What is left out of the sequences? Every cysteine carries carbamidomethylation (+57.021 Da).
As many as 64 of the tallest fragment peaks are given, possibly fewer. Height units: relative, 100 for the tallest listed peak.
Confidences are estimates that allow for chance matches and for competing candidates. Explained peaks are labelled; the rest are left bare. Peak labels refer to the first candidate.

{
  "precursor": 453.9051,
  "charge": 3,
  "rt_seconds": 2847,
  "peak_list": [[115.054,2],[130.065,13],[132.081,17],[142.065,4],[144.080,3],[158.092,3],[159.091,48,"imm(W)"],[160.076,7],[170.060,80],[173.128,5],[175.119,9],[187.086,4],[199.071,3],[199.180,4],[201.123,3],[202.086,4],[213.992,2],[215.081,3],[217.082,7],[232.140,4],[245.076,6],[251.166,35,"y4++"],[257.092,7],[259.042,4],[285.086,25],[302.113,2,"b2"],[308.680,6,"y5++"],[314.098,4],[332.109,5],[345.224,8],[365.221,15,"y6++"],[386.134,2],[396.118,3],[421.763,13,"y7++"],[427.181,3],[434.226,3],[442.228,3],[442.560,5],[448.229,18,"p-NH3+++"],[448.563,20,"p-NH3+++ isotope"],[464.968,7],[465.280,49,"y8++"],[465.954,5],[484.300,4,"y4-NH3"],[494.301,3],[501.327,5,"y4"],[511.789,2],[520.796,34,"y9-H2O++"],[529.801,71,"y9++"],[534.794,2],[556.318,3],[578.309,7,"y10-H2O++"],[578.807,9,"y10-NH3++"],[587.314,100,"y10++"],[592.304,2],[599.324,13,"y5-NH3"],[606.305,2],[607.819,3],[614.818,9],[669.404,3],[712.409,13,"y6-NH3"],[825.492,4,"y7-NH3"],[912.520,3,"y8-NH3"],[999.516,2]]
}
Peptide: WDESLLN[+0.9840]RTKP
Reliability: probable
Not ruled out: none
PTMs: deamidation on N7; Calculated mass: 1358.6830 Da; Mass error: +7.7 ppm; Share of listed intensity explained: 61%; Cleavages seen: 7 of 10; Species: Homo sapiens; Precursor neutral mass: 1358.693 Da

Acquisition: In terms of species, the sample is from Homo sapiens. Fragmentation was done with HCD.